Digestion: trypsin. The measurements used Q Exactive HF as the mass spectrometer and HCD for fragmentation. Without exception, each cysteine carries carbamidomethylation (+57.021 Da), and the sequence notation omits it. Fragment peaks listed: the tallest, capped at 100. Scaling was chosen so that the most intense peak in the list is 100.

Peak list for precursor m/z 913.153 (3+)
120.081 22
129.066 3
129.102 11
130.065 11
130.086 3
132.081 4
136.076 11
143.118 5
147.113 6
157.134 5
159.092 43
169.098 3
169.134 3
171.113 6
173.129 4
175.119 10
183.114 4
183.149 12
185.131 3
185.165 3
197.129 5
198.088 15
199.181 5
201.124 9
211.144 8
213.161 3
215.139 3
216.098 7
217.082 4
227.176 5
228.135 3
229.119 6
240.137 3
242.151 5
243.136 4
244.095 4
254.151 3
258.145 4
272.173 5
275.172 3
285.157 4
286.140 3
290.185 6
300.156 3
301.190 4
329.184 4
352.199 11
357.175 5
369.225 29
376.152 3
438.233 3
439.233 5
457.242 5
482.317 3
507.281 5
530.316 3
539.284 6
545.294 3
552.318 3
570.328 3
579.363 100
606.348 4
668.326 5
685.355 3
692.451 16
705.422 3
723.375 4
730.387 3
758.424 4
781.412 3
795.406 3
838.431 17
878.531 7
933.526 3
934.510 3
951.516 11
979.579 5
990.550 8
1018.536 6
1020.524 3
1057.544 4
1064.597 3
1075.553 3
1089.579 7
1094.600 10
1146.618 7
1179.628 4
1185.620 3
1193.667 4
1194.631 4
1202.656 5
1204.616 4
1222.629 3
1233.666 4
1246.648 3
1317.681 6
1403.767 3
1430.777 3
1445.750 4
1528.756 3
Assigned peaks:
838.431 y7
129.102 y1-H2O
136.076 imm Y
951.516 y8
201.124 a2
147.113 y1
229.119 b2
539.284 y4
1317.681 b11
668.326 y5
1179.628 y10
258.145 y2-NH3
758.424 b6
1246.648 b10
781.412 y6
795.406 y14-NH3^2
130.086 y1-NH3
1430.777 b12
1064.597 y9
275.172 y2
438.233 y3
Top candidate: IDPYLRPLYDALQDILGLETYQK
Chance of being right: 0.98
Other candidates: none in contention
Formula: C127H197N29O38; Monoisotopic mass: 2736.4374 Da; Bond coverage: 15 of 22; Residues the ladder does not order: I1-D2, P3-R6, P7-D10